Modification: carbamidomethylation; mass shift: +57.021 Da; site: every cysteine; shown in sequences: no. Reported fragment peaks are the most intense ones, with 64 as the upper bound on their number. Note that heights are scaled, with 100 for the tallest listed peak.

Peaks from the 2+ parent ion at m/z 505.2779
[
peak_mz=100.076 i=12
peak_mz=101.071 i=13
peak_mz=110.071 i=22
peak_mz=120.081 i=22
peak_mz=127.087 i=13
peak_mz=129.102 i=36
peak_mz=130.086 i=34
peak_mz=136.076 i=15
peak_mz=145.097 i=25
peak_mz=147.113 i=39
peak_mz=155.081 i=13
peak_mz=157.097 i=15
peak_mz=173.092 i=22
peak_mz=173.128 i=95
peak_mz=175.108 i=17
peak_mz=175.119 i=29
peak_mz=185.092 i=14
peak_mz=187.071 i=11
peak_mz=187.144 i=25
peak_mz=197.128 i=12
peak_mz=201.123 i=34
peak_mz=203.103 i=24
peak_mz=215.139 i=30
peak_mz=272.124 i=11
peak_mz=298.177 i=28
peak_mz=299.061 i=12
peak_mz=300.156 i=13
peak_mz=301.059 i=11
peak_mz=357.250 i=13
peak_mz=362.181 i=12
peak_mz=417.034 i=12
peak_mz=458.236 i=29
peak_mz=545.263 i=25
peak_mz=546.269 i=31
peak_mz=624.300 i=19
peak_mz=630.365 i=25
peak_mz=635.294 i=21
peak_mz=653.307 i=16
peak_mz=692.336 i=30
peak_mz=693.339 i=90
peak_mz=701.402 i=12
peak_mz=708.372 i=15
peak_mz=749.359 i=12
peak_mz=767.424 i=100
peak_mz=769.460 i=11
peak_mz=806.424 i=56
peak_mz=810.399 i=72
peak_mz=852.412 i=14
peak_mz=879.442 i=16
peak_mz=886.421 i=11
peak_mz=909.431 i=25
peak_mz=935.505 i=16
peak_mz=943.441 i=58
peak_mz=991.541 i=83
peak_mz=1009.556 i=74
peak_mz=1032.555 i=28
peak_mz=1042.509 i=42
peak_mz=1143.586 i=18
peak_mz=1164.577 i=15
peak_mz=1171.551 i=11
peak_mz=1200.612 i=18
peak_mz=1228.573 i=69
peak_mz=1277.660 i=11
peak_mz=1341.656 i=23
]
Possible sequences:
- EIHLCPIK (99%)
Precursor mass error: -1.4 ppm
Matched intensity: 24%
Bonds covered: 4 of 7
Neutral mass: 1008.541 Da
Order not fixed by the main ion series: E1-I2, L4-C5, P6-I7
Fragment ions: 147.113 y1, 357.250 y3, 630.365 y5, 767.424 y6, 653.307 b5, 129.102 y1-H2O, 130.086 y1-NH3, 362.181 b3-H2O, 635.294 b5-H2O, 215.139 a2, 1009.556 parent, 110.071 imm. H

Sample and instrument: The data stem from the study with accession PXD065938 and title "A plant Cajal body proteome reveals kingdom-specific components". The sample under study is from Nicotiana benthamiana. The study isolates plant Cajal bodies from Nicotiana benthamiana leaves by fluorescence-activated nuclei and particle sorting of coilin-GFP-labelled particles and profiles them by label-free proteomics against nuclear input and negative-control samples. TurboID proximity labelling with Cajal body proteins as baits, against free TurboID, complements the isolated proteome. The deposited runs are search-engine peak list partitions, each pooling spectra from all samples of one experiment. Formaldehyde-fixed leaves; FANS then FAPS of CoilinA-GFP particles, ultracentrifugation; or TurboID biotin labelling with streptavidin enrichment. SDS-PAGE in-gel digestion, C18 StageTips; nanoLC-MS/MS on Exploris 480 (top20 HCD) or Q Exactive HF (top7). Sample details: material: leaf nuclear fractions and isolated Cajal bodies; extract: fluorescence-activated sorted nuclei and particles, crosslink reversed; method: label-free, Orbitrap Exploris 480, top20 HCD; pooled peak list. The proteins underwent trypsin digestion. Charge deconvolution was applied to those fragments whose charge was readable.